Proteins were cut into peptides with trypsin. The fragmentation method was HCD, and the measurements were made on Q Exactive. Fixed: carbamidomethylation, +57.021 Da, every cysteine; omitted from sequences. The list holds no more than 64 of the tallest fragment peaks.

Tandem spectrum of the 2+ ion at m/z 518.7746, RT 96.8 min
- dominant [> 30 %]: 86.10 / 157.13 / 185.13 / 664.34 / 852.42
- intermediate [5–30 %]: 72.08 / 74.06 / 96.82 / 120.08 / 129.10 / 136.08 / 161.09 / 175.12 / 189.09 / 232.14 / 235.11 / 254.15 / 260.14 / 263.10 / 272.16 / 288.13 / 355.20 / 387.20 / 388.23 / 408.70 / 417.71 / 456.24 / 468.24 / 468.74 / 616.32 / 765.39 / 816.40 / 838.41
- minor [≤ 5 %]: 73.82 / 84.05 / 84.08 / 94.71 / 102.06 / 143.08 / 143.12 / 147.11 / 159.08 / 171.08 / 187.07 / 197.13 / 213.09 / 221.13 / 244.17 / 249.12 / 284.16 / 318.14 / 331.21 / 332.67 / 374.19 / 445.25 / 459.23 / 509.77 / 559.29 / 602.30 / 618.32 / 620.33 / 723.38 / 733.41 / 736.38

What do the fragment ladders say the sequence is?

The precursor appears at m/z 518.7746 with charge 2+; its neutral mass is 1035.535 Da.

Take water plus a proton (19.018) as the start and read the y series from the C-terminus:
y1 175.12: +156.10 = R
y2 232.14: +57.02 = G
y3 331.21: +99.07 = V
y4 388.23: +57.02 = G
y6 664.34: +276.11 = possibly E + F (order not shown)
y7 765.39: +101.05 = T
y8 852.42: +87.03 = S
Gap between the last y ion and the whole peptide (MH+): 184.12 = possibly A + L/I (order not shown)

b-ion series, N-terminus onward, starting at 1.007 (a proton):
b2 185.13: +184.12 = possibly A + L/I (order not shown)
b3 272.16: +87.03 = S

Together the steps give [184.12 Da]ST[276.11 Da]GVGR, with each open stretch written as its mass.

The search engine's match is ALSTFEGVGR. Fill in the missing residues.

- AL: calculated 184.121, observed 184.12
- FE: calculated 276.111, observed 276.11
Its calculated mass is 1035.535 Da, and the precursor gives 1035.535.

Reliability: secure
Peak annotations: 72.08 immonium V, 74.06 immonium T, 84.05 immonium E-H2O, 86.10 immonium L/I, 102.06 immonium E, 120.08 immonium F, 157.13 a2, 159.08 int(EG-CO), 161.09 int(ST-CO), 171.08 int(ST-H2O), 175.12 y1, 185.13 b2, 187.07 int(EG), 189.09 int(ST), 221.13 int(TF-CO), 232.14 y2, 244.17 a3, 249.12 int(TF), 254.15 b3-H2O, 272.16 b3, 331.21 y3, 332.67 y6 2+, 355.20 b4-H2O, 374.19 y7-H2O 2+, 388.23 y4, 417.71 y8-H2O 2+, 509.77 precursor-H2O 2+, 664.34 y6, 765.39 y7, 852.42 y8